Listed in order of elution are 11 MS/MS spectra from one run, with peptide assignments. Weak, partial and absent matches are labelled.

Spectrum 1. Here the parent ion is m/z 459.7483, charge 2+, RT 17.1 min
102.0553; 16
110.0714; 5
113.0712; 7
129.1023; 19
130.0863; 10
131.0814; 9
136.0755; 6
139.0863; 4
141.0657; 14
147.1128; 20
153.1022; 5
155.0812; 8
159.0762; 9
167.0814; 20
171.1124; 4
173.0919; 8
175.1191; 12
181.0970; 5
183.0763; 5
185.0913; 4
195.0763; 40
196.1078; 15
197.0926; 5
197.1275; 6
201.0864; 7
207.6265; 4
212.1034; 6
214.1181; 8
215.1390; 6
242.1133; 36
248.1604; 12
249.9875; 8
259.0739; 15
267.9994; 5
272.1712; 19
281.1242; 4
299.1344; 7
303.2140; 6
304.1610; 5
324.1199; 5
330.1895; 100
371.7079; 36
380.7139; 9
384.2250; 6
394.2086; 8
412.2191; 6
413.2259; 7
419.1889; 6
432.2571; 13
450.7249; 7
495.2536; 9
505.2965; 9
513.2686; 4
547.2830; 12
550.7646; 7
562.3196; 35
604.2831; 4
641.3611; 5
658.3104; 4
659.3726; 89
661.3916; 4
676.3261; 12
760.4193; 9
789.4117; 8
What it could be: {"AGDLNSITK": "90%"}
Modified residues: none | Chemical formula: C38H67N11O15 | Mass error: +0.3 ppm | Protein match: A-kinase anchor protein 6 (Akap6, Q2VEB4)
What each peak is: 562.32 [y5], 147.11 [y1], 129.10 [y1-H2O], 248.16 [y2], 130.09 [y1-NH3]

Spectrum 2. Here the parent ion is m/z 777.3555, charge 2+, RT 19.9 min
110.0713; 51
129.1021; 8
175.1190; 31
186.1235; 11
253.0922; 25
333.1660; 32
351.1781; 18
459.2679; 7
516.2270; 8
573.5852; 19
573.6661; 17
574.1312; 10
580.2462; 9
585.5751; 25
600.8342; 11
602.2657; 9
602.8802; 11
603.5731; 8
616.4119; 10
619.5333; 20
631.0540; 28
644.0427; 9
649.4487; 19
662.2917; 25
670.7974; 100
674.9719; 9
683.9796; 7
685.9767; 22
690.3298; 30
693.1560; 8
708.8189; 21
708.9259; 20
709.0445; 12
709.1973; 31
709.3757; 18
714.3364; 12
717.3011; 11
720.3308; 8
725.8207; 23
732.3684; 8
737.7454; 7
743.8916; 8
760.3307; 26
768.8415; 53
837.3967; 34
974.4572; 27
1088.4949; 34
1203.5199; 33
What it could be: {"NVHDNHFC[Carbamidomethyl]AVNAR": "99%"}
Modified residues: carbamidomethylation on C8 | Chemical formula: C64H96N24O20S | Mass error: +0.7 ppm | Protein match: Coronin-2B (Coro2b, Q8BH44)
What each peak is: 670.80 [y11^2], 768.84 [parent-NH3^2], 110.07 [imm. H], 837.40 [y7], 1088.49 [y9], 1203.52 [y10], 333.17 [b3-H2O], 175.12 [y1], 690.33 [y6], 974.46 [y8], 253.09 [int HD], 662.29 [y11-NH3^2], 351.18 [b3], 186.12 [a2], 717.30 [b6], 602.27 [y10^2], 580.25 [b5], 720.33 [y12^2], 459.27 [y4]

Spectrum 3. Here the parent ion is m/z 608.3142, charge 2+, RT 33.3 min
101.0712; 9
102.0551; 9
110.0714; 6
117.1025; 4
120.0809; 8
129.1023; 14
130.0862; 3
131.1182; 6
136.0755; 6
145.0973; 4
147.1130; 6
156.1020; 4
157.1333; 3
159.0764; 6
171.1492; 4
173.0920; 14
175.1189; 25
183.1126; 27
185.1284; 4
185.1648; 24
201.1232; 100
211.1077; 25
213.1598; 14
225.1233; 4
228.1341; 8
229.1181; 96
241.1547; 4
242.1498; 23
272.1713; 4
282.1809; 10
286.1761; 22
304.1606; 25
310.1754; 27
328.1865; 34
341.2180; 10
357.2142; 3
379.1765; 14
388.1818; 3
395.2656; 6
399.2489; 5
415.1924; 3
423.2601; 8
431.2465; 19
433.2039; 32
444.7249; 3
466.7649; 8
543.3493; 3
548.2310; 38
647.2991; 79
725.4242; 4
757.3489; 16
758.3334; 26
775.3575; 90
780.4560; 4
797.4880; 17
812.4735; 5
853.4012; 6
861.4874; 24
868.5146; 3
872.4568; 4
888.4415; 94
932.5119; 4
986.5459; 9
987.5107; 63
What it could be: {"EVVLQVDEER": "99%"}
Modified residues: none | Chemical formula: C51H86N14O20 | Mass error: -0.4 ppm | Protein match: Myosin-14 (Myh14, Q6URW6)
What each peak is: 201.12 [a2], 229.12 [b2], 888.44 [y7], 775.36 [y6], 647.30 [y5], 987.51 [y8], 548.23 [y4], 328.19 [b3], 433.20 [y3], 310.18 [b3-H2O], 758.33 [y6-NH3], 304.16 [y2], 211.11 [b2-H2O], 175.12 [y1], 185.16 [int VL-CO], 242.15 [int LQ], 757.35 [y6-H2O], 213.16 [int VL], 379.18 [y6-H2O^2], 341.22 [int VLQ], 101.07 [imm. Q], 102.06 [a1], 423.26 [b4-H2O], 228.13 [int QV], 415.19 [y3-H2O], 444.72 [y7^2], 388.18 [y6^2]

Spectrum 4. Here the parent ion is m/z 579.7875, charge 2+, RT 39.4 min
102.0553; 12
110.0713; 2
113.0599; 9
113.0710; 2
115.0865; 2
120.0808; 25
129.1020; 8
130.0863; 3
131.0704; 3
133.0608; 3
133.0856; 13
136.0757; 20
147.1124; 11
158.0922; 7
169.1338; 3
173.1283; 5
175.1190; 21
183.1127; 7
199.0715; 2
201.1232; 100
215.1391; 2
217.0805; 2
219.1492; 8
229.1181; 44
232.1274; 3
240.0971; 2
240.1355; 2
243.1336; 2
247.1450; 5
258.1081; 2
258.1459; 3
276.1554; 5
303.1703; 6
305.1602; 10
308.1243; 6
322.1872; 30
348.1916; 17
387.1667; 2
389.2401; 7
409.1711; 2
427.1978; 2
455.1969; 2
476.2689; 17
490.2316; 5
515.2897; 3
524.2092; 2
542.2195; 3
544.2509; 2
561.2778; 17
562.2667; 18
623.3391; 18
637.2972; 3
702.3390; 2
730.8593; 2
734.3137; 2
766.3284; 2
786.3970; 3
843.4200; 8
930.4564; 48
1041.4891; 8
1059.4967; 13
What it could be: {"VESGYFSLEK": "99%"}
Modified residues: none | Chemical formula: C53H79N11O18 | Mass error: -0.0 ppm
What each peak is: 201.12 [a2], 930.46 [y8], 229.12 [b2], 120.08 [imm. F], 136.08 [imm. Y], 623.34 [y5], 348.19 [int FSL], 476.27 [y4], 1059.50 [y9], 102.06 [imm. E], 147.11 [y1], 843.42 [y7], 1041.49 [y9-H2O], 129.10 [y1-H2O], 389.24 [y3], 303.17 [y5-H2O^2], 308.12 [int SGY], 276.16 [y2], 130.09 [y1-NH3], 786.40 [y6], 258.15 [y2-H2O], 243.13 [int LE], 199.07 [int ES-H2O], 215.14 [int LE-CO], 217.08 [int ES]

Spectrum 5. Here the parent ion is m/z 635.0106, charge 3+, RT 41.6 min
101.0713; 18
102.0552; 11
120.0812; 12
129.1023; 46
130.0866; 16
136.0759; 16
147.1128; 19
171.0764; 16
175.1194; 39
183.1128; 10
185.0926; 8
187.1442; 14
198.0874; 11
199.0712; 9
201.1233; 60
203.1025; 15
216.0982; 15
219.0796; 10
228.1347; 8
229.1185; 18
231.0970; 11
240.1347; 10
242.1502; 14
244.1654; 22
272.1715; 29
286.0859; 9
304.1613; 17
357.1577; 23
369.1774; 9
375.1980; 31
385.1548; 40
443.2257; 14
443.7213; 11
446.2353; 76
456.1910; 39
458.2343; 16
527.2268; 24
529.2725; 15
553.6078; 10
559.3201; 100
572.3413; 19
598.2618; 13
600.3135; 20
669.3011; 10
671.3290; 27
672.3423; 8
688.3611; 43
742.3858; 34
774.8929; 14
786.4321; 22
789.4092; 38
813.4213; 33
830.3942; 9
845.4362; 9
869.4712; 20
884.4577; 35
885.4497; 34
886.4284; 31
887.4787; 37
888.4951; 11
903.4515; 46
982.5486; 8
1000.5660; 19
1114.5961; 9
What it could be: {"KTTLQVDTLNTELAAER": "99%"}
Modified residues: none | Chemical formula: C80H139N23O30 | Mass error: +2.2 ppm | Protein match: Myosin-10 (Myh10, Q61879)
What each peak is: 559.32 [y5], 446.24 [y4], 903.45 [y8], 688.36 [y6], 175.12 [y1], 789.41 [y7], 887.48 [b8], 885.45 [y8-H2O], 375.20 [y3], 886.43 [y8-NH3], 671.33 [y6-NH3], 786.43 [b7], 869.47 [b8-H2O], 572.34 [b5], 1000.57 [b9], 101.07 [imm. Q], 304.16 [y2], 203.10 [int TT], 216.10 [int NT], 443.23 [y8-H2O^2], 242.15 [int LQ], 231.10 [int TE], 102.06 [imm. E], 198.09 [int NT-H2O], 228.13 [int QV], 982.55 [b9-H2O], 185.09 [int TT-H2O]

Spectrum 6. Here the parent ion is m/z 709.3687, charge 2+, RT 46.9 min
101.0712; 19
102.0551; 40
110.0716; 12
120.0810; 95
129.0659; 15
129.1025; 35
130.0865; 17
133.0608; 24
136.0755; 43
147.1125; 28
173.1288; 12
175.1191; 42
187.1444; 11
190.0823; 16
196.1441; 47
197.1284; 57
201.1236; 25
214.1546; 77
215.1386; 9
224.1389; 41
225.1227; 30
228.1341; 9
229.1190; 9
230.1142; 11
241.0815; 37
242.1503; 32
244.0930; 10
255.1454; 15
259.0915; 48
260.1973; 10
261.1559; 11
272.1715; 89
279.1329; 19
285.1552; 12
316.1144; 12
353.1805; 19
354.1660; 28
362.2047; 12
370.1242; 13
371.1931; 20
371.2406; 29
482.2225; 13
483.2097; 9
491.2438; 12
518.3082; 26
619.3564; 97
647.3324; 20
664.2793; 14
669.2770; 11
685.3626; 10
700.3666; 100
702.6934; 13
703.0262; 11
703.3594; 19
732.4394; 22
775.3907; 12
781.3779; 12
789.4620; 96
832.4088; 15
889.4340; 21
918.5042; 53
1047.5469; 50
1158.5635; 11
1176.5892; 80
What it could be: {"QLEEEGITFVPR": "99%"}
Modified residues: none | Chemical formula: C63H100N16O21 | Mass error: -1.4 ppm | Protein match: SEC14-like protein 1 (Sec14l1, A8Y5H7)
What each peak is: 700.37 [parent-H2O^2], 619.36 [y5], 789.46 [y7], 120.08 [imm. F], 272.17 [y2], 1176.59 [y10], 214.15 [a2], 197.13 [int VP], 918.50 [y8], 1047.55 [y9], 259.09 [int EE], 175.12 [y1], 224.14 [b2-H2O], 102.06 [imm. E], 241.08 [int EE-H2O], 242.15 [b2], 225.12 [b2-NH3], 371.24 [y3], 354.17 [b3-NH3], 518.31 [y4], 732.44 [y6], 371.19 [b3], 353.18 [b3-H2O], 101.07 [a1], 255.15 [y2-NH3], 482.22 [b4-H2O], 316.11 [int EEG], 781.38 [b7-H2O], 362.20 [int ITF], 669.28 [b6-NH3], 187.14 [int IT-CO], 483.21 [b4-NH3], 215.14 [int IT]

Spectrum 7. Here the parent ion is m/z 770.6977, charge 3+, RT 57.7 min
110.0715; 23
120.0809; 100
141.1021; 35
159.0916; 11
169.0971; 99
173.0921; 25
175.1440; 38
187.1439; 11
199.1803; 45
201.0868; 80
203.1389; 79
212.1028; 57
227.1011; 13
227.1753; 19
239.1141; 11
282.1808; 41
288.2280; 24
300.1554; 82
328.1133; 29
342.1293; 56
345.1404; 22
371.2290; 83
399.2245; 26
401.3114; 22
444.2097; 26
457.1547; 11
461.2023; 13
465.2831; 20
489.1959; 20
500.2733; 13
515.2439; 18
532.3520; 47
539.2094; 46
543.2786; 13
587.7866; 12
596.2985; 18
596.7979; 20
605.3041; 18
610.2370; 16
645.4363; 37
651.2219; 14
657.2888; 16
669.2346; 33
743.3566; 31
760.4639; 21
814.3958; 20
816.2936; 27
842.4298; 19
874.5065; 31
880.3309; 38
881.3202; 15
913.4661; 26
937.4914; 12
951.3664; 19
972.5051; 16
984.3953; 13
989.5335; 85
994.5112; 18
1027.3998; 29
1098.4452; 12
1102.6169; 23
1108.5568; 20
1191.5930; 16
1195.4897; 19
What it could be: {"AEVVTQDVAPNPDDPEDFPALA": "90%"}
Modified residues: none | Chemical formula: C101H152N24O38 | Mass error: +0.6 ppm | Protein match: Intracellular hyaluronan-binding protein 4 (Habp4, Q9JKS5)
What each peak is: 120.08 [imm. F], 371.23 [y4], 300.16 [b3], 201.09 [b2], 203.14 [y2], 342.13 [int DPE], 539.21 [int PNPDD], 282.18 [int PAL], 669.23 [int PDDPED], 743.36 [b7], 328.11 [int PDD], 444.21 [int VTQD], 399.22 [b4], 913.47 [b9], 173.09 [a2], 345.14 [int TQD], 489.20 [int PEDF], 842.43 [b8], 657.29 [int PEDFPA], 500.27 [b5], 457.15 [int DDPE]

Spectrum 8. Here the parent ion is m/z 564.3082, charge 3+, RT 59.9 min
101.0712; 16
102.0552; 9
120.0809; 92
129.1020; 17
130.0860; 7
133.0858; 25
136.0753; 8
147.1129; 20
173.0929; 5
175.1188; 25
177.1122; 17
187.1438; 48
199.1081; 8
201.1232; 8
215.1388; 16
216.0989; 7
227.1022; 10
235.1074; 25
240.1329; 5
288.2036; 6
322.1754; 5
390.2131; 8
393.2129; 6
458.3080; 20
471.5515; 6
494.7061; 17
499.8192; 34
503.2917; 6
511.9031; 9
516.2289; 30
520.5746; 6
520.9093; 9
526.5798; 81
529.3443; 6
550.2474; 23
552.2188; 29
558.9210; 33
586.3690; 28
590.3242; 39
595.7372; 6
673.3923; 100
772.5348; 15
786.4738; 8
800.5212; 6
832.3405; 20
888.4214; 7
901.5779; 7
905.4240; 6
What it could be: {"TLNVESNFISGAGILR": "99%"}
Modified residues: none | Chemical formula: C74H123N21O24 | Mass error: -1.3 ppm | Protein match: Tropomodulin-1 (Tmod1, P49813)
What each peak is: 673.39 [y7], 120.08 [imm. F], 187.14 [a2], 586.37 [y6], 175.12 [y1], 458.31 [y4], 215.14 [b2], 102.06 [imm. E], 786.47 [y8], 216.10 [int SGA], 888.42 [b8-NH3], 905.42 [b8], 288.20 [y2], 529.34 [y5]

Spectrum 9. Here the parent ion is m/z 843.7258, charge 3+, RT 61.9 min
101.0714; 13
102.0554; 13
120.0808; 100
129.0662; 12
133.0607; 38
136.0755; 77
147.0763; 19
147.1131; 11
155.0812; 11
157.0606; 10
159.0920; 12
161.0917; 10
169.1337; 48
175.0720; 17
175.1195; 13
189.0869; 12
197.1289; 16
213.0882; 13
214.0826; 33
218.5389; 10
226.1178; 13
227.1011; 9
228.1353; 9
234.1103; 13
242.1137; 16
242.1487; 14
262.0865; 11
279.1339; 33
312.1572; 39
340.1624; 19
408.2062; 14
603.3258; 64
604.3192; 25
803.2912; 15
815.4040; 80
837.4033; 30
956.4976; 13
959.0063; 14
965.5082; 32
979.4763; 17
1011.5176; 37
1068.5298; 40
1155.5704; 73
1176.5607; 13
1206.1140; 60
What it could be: {"TC[Carbamidomethyl]DSPQNPVDFISGPVPDSPFPR": "90%"}
Modified residues: carbamidomethylation on C2 | Chemical formula: C111H165N29O37S | Mass error: -3.4 ppm | Protein match: Ubiquitin carboxyl-terminal hydrolase 10 (Usp10, P52479)
What each peak is: 120.08 [imm. F], 815.40 [y7], 1155.57 [y11], 603.33 [y5], 1068.53 [y10], 312.16 [int PVD], 1011.52 [y9], 340.16 [int PQN], 242.11 [int SGP], 803.29 [b7], 408.21 [y7^2], 101.07 [imm. Q], 175.12 [y1], 262.09 [b2]

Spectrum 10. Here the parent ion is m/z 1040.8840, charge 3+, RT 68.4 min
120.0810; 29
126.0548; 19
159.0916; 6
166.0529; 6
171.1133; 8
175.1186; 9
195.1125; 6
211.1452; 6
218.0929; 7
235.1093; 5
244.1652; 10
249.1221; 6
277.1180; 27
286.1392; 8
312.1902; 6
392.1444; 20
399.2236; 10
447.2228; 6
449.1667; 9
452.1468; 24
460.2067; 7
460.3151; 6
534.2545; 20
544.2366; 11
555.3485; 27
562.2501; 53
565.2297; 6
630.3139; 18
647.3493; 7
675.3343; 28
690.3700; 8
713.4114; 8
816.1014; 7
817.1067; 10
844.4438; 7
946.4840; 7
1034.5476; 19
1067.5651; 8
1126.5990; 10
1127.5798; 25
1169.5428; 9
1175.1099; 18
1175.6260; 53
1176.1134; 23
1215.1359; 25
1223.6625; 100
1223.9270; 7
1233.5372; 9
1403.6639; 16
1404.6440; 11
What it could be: {"GLDFEIPPPSPPLNLHELSGPAEGTPLTPK": "90%"}
Modified residues: none | Chemical formula: C143H222N34O44 | Mass error: +3.9 ppm | Protein match: SRC kinase signaling inhibitor 1 (Srcin1, Q9QWI6)
What each peak is: 1223.66 [y24^2], 562.25 [b5], 120.08 [imm. F], 675.33 [b6], 277.12 [int FE], 555.35 [y5], 1215.14 [y24-NH3^2], 534.25 [a5], 392.14 [int DFE], 1034.55 [y20^2], 1175.11 [y23^2], 544.24 [b5-H2O], 244.17 [y2], 1126.60 [y22^2], 713.41 [y7], 171.11 [b2], 286.14 [b3], 1067.57 [y11], 195.11 [int PP], 312.19 [int TPL], 249.12 [int FE-CO], 211.15 [int IP]

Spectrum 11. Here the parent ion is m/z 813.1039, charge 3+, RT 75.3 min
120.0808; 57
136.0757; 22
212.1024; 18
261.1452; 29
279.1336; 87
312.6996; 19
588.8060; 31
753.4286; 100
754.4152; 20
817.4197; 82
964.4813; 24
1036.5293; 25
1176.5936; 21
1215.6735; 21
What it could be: {"LASPIHPDVVM[Oxidation]LIAFPGDILM[Oxidation]R": "60%"}
What each peak is: 817.42 [y7], 120.08 [imm. F], 588.81 [b11^2], 964.48 [y8], 1176.59 [b11], 754.42 [y13^2]

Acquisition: Derived from Mus musculus. Protease for the digest: trypsin. Data acquired on Q Exactive HF.